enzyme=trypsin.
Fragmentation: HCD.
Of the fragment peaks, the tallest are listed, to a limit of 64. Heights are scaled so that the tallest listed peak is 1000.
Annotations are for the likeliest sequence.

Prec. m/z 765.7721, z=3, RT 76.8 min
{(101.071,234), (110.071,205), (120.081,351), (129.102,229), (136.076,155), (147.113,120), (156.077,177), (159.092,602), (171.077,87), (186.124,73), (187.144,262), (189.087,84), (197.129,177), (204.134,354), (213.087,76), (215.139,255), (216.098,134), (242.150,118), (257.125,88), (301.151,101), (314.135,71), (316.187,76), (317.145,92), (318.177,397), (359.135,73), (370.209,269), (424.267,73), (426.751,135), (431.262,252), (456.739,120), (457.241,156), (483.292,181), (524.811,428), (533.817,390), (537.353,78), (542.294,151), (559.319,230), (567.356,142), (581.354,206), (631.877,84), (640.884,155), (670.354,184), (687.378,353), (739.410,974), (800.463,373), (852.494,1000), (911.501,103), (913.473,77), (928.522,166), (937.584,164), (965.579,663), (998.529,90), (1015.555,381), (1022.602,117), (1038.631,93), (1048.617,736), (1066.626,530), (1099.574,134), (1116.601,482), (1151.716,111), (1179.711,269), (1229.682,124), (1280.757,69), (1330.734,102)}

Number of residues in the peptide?
Length: 21 residues.

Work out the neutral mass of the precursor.
2294.294 Da, found by subtracting 1.00728 from the m/z and multiplying the difference by 3.

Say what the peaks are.
imm(Q) 101.07
y(1)-18 129.10
y(1) 147.11
internal TS-18 171.08
y(2)-18 186.12
internal LT-28 187.14
internal TS 189.09
internal LT-18 197.13
y(2) 204.13
internal LT 215.14
internal SQ 216.10
internal QL 242.15
internal QQ 257.13
y(3)-17 301.15
internal TIT 316.19
internal TSQ 317.15
y(3) 318.18
b(7)^2 370.21
b(4) 424.27
b(8)^2 426.75
y(4) 431.26
internal SQLQ 457.24
b(9)^2 483.29
b(10)-18^2 524.81
b(10)^2 533.82
b(5) 537.35
y(5)-17 542.29
y(5) 559.32
b(11)-18^2 581.35
b(12)-18^2 631.88
b(12)^2 640.88
y(6)-17 670.35
y(6) 687.38
b(7) 739.41
y(7) 800.46
b(8) 852.49
y(8)-17 911.50
y(8) 928.52
a(9) 937.58
b(9) 965.58
y(9)-17 998.53
y(9) 1015.56
a(10) 1038.63
b(10)-18 1048.62
b(10) 1066.63
y(10)-17 1099.57
y(10) 1116.60
a(11) 1151.72
b(11) 1179.71
y(11) 1229.68
b(12) 1280.76
y(12) 1330.73

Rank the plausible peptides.
- RPAVLSDLLTITSQLQQLNGK, 99%